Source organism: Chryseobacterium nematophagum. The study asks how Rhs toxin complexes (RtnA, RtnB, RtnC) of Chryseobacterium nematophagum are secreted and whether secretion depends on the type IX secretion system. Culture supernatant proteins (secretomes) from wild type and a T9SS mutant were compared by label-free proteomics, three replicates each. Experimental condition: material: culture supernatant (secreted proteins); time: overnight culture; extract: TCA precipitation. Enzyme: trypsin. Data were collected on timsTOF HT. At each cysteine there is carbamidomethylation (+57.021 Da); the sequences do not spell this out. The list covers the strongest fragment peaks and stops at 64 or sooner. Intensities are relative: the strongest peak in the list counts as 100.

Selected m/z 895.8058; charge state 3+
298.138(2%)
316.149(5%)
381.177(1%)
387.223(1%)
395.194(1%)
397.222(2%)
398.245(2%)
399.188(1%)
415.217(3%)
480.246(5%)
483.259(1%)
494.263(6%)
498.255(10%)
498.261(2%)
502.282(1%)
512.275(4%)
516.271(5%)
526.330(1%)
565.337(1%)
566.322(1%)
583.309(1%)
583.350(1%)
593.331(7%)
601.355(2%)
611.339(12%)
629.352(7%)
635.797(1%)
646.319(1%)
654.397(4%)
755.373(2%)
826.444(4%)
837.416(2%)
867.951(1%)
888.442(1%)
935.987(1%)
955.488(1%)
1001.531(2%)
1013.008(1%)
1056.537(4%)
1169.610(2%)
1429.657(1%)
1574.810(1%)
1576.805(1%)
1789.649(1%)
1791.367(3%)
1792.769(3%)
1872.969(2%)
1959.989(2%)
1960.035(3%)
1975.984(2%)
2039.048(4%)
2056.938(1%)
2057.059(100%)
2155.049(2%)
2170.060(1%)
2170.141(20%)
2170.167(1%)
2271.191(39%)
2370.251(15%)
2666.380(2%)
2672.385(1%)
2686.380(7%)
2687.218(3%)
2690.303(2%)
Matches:
#1 ESVVTLPSGLQYEIITEGN[Deamidated]GAKPGPK - 95%
Modified residues: deamidation on N19; Molecular formula: C119H193N29O41; Error: +1.7 ppm; Intensity explained: 75%; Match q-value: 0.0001; Taxon: Chryseobacterium nematophagum
Explained peaks: 398.245 y4; 526.330 y5; 654.397 y7; 826.444 y9; 955.488 y10; 1056.537 y11; 1169.610 y12; 1574.810 y15; 1872.969 y18; 1959.989 y19; 2057.059 y20; 2170.141 y21; 2271.191 y22; 2370.251 y23; 316.149 b3; 415.217 b4; 516.271 b5; 629.352 b6; 2039.048 y20-18; 298.138 b3-18; 498.255 b5-18; 611.339 b6-18; 387.223 a4; 601.355 a6; 483.259 int PSGLQ; 646.319 int PSGLQY